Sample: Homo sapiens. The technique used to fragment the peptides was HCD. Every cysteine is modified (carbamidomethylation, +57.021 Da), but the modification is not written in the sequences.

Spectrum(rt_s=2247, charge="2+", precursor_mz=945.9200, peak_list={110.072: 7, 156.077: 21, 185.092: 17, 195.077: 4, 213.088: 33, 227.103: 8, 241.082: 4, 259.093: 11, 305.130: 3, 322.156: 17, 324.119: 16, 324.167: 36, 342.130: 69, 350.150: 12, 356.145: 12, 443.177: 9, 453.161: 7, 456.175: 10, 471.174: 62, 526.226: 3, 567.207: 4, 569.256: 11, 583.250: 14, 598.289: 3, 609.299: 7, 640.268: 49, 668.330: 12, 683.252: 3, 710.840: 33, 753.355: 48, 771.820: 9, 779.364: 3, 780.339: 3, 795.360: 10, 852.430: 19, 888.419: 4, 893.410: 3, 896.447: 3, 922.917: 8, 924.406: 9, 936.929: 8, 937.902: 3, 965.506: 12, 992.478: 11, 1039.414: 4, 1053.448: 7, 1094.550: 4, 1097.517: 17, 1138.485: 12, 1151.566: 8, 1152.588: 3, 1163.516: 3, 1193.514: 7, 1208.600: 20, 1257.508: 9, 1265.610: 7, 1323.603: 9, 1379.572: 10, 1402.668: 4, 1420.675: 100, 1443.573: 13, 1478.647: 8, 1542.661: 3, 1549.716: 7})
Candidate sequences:
* DPEEPDGGELVLGGSDPAH: high, 99%
Modifications: none | Calculated mass: 1889.8279 Da | Precursor error: -1.3 ppm | Intensity explained: 76% | Cleavages seen: 15 of 18 | Neutral mass: 1889.825 Da | Order not fixed by the main ion series: P5-D6, S15-D16, P17-A18
Peak identities:
Imm-H: 110.072
y1: 156.077
a2: 185.092
b2-H2O: 195.077
b2: 213.088
internal PE: 227.103
internal EE-H2O: 241.082
internal EE: 259.093
b3-H2O: 324.119
y3: 324.167
b3: 342.130
internal PEE: 356.145
a4: 443.177
b4-H2O: 453.161
internal PDGGE: 456.175
b4: 471.174
y5: 526.226
internal PDGGEL: 569.256
y6: 583.250
y7: 640.268
b6: 683.252
y15^2+: 710.840
y8: 753.355
y9: 852.430
y18^2+: 888.419
precursor-H2O^2+: 936.929
y10: 965.506
b10: 1039.414
y11: 1094.550
b11: 1138.485
y12: 1151.566
y13: 1208.600
y15-H2O: 1402.668
y15: 1420.675
y16: 1549.716